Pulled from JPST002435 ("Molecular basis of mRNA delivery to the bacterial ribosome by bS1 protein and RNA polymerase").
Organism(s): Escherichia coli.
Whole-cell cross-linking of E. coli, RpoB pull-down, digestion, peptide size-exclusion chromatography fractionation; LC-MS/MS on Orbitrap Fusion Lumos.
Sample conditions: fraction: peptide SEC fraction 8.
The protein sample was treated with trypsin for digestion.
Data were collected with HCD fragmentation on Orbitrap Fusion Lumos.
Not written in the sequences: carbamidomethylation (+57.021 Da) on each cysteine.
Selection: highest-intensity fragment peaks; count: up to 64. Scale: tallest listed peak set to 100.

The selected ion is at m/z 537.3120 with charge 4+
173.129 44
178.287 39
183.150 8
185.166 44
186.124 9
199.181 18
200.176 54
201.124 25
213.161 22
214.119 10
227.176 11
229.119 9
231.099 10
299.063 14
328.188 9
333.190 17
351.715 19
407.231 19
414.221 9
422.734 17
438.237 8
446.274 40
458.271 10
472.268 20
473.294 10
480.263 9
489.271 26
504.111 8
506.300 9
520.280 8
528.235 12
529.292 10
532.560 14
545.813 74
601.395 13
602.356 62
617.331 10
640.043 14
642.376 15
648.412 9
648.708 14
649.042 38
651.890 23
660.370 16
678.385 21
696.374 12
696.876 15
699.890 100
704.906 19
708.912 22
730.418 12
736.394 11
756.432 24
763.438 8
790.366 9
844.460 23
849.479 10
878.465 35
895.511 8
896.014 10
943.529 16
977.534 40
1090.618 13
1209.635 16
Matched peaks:
407.231,y3
648.412,y5
763.438,y6
878.465,y7
977.534,y8
489.271,y8^2+
1090.618,y9
545.813,y9^2+
602.356,y10^2+
651.890,y11^2+
708.912,y12^2+
895.511,y15^2+
640.043,y16^3+
678.385,y17^3+
229.119,b2
520.280,b4
617.331,b5
730.418,b6
844.460,b7
422.734,b7^2+
943.529,b8
472.268,b8^2+
480.263,y8-H2O^2+
414.221,b7-NH3^2+
201.124,a2
185.166,int VL-CO
186.124,int NV-CO
199.181,int LI-CO
213.161,int VL
214.119,int NV
227.176,int LI
328.188,int IVD
896.014,y15^2+ isotope
Best hit: LDKYPLNVLIVDDIKPYK
Reliability: 0.99
Mods: none
Theoretical neutral mass: 2145.2085 Da
Backbone bonds with an ion: 14 of 17
Protein's organism: Escherichia coli
Observed mass: 2145.219 Da